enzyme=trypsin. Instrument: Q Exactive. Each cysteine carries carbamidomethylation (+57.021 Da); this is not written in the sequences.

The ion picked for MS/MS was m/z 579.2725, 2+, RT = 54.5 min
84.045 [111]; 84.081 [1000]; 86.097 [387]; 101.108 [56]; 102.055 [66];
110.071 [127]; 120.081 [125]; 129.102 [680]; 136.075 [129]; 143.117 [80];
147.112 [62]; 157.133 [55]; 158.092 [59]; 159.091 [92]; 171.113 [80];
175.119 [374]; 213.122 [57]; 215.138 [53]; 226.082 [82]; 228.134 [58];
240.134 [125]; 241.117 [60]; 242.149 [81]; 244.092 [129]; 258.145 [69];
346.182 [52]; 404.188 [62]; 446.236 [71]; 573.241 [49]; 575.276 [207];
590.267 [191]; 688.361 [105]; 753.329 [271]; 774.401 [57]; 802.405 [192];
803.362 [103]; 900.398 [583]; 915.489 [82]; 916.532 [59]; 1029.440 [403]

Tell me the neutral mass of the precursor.
M = (m/z − 1.00728) × 2 = 1156.530 Da.

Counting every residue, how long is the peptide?
The peptide has 8 residues.

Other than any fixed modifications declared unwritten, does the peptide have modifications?
No, none to report.

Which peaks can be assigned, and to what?
y(1) +R at 175.119 | y(3) +ND at 404.188 | y(4) +W at 590.267 | y(5) +Y at 753.329 | y(6) +F at 900.398 | y(7) +E at 1029.440 | b(2) +KE at 258.145 | y(1)-17 at 158.092 | y(4)-17 at 573.241 | b(2)-18 at 240.134 | b(2)-17 at 241.117 | a(1) at 101.108 | imm E-18 at 84.045 | imm K-17 at 84.081 | imm E at 102.055 | imm F at 120.081 | imm Y at 136.075 | imm W at 159.091

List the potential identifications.
KEFYWNDR
Match probability: 99%

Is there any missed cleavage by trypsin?
Missed sites: 1, after K1.

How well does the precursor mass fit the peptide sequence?
The error is +0.2 ppm relative to the theoretical m/z of 579.2724.